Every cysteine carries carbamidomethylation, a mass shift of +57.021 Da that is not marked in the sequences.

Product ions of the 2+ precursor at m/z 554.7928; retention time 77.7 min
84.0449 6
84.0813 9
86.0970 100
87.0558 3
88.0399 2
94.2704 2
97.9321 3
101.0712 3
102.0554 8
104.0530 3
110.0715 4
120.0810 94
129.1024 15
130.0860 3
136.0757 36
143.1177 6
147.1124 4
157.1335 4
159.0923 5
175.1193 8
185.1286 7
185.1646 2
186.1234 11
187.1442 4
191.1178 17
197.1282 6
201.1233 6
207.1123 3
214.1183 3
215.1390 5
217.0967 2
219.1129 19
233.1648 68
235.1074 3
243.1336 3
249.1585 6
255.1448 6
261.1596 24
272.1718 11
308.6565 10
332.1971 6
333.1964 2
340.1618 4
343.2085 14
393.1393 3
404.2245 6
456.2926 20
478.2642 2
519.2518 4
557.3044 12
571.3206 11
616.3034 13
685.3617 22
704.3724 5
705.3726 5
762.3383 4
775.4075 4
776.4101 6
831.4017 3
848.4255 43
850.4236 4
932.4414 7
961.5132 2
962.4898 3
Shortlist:
1. FLYNDIAPR	0.99
PTMs: none
Elemental formula: C52H77N13O14
Calculated monoisotopic mass: 1107.5713 Da
Matched intensity: 65%
Bond coverage: 8 of 8
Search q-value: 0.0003
Protein: Glyoxylate reductase/hydroxypyruvate reductase (NEMVEDRAFT_v1g185114, A7S382)
Residues: 175-183
Observed mass: 1107.571 Da
Ion assignments:
86.10 imm. L/I
87.06 imm. N
88.04 imm. D
120.08 imm. F
136.08 imm. Y
157.13 int. IA-CO
175.12 y(1)
185.13 int. IA
233.16 a(2)
255.14 y(2)-NH3
261.16 b(2)
272.17 y(2)
343.21 y(3)
393.14 int. YND
456.29 y(4)
571.32 y(5)
685.36 y(6)
831.40 y(7)-NH3
848.43 y(7)
961.51 y(8)

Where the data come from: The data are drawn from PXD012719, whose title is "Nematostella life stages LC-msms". Taxonomy: Nematostella vectensis. The proteins had been digested by trypsin. Run on Q Exactive, fragmented with HCD.